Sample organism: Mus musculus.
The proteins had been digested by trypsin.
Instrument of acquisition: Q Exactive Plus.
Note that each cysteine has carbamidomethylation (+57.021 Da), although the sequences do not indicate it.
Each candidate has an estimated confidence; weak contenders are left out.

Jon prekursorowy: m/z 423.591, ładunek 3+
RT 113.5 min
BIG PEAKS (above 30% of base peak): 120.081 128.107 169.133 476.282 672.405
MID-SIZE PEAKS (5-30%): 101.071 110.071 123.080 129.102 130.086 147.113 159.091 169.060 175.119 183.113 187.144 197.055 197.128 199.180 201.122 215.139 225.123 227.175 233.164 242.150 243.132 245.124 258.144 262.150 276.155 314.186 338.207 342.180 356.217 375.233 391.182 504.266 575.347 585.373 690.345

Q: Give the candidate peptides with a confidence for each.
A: ELLLQPVTISR
Confidence: confident
Alternatives: none

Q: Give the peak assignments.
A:
- imm. Q, 101.071
- y1, 175.119
- a2, 215.139
- b2-H2O, 225.123
- b2, 243.132
- y2-NH3, 245.124
- y2, 262.150
- b3-H2O, 338.207
- b3, 356.217
- y3, 375.233
- y4, 476.282
- y5, 575.347
- y6, 672.405

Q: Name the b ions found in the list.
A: b2 and b3.